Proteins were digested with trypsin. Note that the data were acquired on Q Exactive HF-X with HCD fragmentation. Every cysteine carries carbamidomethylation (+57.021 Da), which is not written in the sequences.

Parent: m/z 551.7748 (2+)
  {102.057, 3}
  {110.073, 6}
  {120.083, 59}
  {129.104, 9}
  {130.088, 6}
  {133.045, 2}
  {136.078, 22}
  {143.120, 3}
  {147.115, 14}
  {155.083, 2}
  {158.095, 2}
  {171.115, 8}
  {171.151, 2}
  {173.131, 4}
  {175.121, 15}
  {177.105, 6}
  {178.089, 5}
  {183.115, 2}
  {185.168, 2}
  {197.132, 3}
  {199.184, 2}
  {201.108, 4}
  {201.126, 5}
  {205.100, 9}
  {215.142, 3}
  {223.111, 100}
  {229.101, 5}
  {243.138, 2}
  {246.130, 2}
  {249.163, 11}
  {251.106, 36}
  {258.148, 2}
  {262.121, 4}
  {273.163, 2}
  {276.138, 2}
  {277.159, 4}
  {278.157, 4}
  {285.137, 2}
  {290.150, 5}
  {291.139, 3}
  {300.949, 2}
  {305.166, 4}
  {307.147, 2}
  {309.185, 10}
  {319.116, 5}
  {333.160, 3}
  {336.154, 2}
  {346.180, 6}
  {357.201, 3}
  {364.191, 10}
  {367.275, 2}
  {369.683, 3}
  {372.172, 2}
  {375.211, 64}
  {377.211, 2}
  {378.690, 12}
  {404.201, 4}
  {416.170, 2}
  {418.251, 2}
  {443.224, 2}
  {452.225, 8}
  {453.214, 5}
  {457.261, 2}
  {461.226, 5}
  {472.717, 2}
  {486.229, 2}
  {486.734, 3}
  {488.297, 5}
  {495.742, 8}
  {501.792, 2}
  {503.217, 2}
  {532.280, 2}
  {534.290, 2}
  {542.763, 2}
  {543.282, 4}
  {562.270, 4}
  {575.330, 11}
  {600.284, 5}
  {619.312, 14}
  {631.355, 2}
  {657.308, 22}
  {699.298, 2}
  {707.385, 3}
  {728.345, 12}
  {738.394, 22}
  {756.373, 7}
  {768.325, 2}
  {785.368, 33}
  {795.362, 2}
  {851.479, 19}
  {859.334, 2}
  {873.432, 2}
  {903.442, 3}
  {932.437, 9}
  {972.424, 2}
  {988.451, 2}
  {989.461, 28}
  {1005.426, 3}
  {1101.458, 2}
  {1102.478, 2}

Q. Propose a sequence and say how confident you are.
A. IGFGAGFYDR
Estimated probability: 99%
Other contenders: -

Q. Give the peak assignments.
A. Imm-F at 120.083; Imm-Y at 136.078; a2 at 143.120; y1-17 at 158.095; b2 at 171.115; y1 at 175.121; internal-GFG at 262.121; internal-FGA at 276.138; y2 at 290.150; internal-GFGA at 333.160; b4-18 at 357.201; b4 at 375.211; y3 at 453.214; y9-18^2 at 486.229; y4 at 600.284; y5 at 657.308; y6 at 728.345; y7 at 785.368; y8 at 932.437; y9 at 989.461
Likely also present: SYLYSIPMK, charge 2, m/z 551.29; its peaks: y1 at 147.115; b2 at 251.106; y2 at 278.157; b3 at 364.191; y4 at 488.297; y5 at 575.330; y6 at 738.394; y7 at 851.479